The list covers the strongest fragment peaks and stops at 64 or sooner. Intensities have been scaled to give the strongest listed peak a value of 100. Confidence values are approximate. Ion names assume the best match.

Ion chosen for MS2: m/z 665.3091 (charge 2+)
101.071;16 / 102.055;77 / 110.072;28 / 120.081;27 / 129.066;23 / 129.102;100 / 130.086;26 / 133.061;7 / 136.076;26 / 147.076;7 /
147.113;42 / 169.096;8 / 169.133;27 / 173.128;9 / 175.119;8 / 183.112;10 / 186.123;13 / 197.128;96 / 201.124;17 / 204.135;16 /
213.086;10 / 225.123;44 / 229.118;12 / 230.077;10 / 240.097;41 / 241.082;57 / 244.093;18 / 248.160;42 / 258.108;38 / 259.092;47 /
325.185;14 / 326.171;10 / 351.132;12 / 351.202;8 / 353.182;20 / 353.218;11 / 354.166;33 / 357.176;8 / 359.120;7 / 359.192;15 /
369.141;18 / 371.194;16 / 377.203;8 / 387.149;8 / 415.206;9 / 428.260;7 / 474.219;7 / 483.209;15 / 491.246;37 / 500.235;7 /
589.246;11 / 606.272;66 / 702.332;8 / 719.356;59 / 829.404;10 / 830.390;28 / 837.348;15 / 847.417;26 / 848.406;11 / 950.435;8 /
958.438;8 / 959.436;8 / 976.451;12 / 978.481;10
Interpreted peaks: 129.102 y1-18, 197.128 a2, 102.055 imm. E, 606.272 y5, 719.356 y6, 241.082 internal-EE-18, 259.092 internal-EE, 225.123 b2, 248.160 y2, 147.113 y1, 240.097 internal-EQ-18, 258.108 internal-EQ, 491.246 y4, 354.166 b3, 830.390 y7-17, 130.086 y1-17, 847.417 y7, 353.182 internal-EQL-18, 244.093 internal-NE, 369.141 internal-EEQ-18, 201.124 internal-LD-28, 101.071 imm. Q, 371.194 internal-EQL, 359.192 y3-18, 483.209 b4, 976.451 y8, 229.118 internal-LD, 589.246 y5-17, 829.404 y7-18, 230.077 internal-DN, 326.171 a3, 415.206 y7-18^2+, 387.149 internal-EEQ, 959.436 y8-17, 357.176 internal-QLD, 377.203 y3, 702.332 y6-17, 500.235 internal-LEEQ, 359.120 internal-DNE, 474.219 y4-17
Plausible peptides:
1) (pyro)-QLEEQLDNETK: 90%
Formula: C55H88N14O24; Calculated monoisotopic mass: 1328.6096 Da; Error: -4.5 ppm; Backbone bonds with an ion: 9 of 10; Protein's organism: Homo sapiens; Measured neutral mass: 1328.604 Da; Residues whose order the peaks leave open: Q1-L2

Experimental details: The sample derives from Homo sapiens. The sample: run type: fraction series; strain: HCCLM3; material: cells; health: hepatocellular carcinoma; method: Q Exactive, data-dependent LC-MS/MS. Note that fragmentation was by HCD.